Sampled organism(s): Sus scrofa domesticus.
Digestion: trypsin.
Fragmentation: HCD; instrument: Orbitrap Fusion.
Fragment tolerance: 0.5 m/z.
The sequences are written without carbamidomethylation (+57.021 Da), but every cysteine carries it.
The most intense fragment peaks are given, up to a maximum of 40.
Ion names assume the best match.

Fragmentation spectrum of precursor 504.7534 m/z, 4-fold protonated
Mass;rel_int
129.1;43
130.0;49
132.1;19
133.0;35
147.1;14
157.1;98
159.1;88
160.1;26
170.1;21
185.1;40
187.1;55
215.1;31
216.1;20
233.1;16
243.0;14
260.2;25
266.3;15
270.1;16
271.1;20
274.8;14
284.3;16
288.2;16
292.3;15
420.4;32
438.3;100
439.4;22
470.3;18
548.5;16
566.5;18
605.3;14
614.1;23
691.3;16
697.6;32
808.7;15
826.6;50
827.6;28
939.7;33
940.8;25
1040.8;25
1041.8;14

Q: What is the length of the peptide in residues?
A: A total of 17 residues.

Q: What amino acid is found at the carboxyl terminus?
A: Lysine [K].

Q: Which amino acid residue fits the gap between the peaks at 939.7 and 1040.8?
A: Measured gap 101.1 versus residue mass 101.0: a match to threonine (T).

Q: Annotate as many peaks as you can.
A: 147.1 = y1; 284.3 = y2; 438.3 = y4; 566.5 = y5; 697.6 = y6; 826.6 = y7; 939.7 = y8; 470.3 = y8^2+; 1040.8 = y9; 614.1 = y10^2+; 185.1 = b2; 691.3 = b6; 420.4 = y4-18; 548.5 = y5-18; 808.7 = y7-18; 157.1 = a2; 266.3 = y2-18 or b5^2+; 159.1 = imm W; 439.4 = y4 isotope; 827.6 = y7 isotope; 940.8 = y8 isotope; 1041.8 = y9 isotope

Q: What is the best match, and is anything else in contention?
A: ALMTNCVWTIEMKPGHK
How sure: very strong

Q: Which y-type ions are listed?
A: y1, y2, y4, y5, y6, y7, y8, y9 and y10.

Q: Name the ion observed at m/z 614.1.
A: m/z 614.1: y10^2+, the last 10 residues (WTIEMKPGHK), charge 2+.

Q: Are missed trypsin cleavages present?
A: The peptide contains none.